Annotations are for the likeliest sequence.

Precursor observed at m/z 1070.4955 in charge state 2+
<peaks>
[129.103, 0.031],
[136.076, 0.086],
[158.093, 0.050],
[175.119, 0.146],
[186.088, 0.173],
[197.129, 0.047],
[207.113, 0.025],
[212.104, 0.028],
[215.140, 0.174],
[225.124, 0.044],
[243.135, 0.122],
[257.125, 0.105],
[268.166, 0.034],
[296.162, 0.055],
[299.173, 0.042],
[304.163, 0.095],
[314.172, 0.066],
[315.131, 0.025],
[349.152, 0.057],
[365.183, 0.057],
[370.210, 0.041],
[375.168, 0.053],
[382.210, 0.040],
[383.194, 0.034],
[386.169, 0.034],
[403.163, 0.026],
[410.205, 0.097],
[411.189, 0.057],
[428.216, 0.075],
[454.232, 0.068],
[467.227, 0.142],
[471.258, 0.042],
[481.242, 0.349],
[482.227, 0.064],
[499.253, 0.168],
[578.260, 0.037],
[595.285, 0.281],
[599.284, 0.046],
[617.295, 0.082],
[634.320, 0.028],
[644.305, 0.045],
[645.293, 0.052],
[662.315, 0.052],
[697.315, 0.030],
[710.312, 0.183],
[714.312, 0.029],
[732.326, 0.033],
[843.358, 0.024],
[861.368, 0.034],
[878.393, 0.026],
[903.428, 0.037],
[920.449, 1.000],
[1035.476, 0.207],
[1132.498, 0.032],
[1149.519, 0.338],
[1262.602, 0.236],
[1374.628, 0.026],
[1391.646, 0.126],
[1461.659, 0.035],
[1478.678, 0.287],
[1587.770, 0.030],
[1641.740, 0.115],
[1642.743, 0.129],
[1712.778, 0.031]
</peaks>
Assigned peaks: y1 (175.119) | y2 (304.163) | y3 (467.227) | y4 (595.285) | y5 (710.312) | y7 (920.449) | y8 (1035.476) | y9 (1149.519) | y10 (1262.602) | y11 (1391.646) | y12 (1478.678) | y13 (1641.740) | y14 (1712.778) | b2 (243.135) | b3 (314.172) | b4 (428.216) | b5 (499.253) | b6 (662.315) | b8 (878.393) | y1-NH3 (158.093) | y4-NH3 (578.260) | y7-NH3 (903.428) | y9-NH3 (1132.498) | y11-NH3 (1374.628) | y12-NH3 (1461.659) | b2-H2O (225.124) | b3-H2O (296.162) | b4-H2O (410.205) | b4-NH3 (411.189) | b5-H2O (481.242) | b5-NH3 (482.227) | b6-H2O (644.305) | b6-NH3 (645.293) | b7-NH3 (732.326) | b8-NH3 (861.368) | a2 (215.140) | a5 (471.258) | a6 (634.320) | internal AN (186.088) | internal ANA (257.125) | internal LAN (299.173) | internal NAY (349.152) | internal LANA (370.210) | internal PIDQ (454.232) | internal PIDQY (617.295) | Y immonium (136.076) | y13 M+1 (1642.743)
Candidate: ELANAYSELNDPIDQYER - 0.99
Modifications: none
Elemental formula: C92H138N24O35
Calculated mass: 2138.9756 Da
Bond coverage: 15 of 17
Observed mass: 2138.976 Da
Order not shown by the fragments: E1-L2, P12-I13

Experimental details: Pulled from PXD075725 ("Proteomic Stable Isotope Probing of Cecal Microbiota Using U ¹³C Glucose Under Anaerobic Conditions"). Experimental condition: organism: mouse cecal microbiota; treatment: 100% U-13C glucose labelling; medium: deoxygenated M9 medium with 0.3 g/L sodium thioglycolate; setting: anaerobic incubation. Proteins were subjected to digestion with trypsin. Instrument = Orbitrap Fusion Lumos; fragmentation = HCD.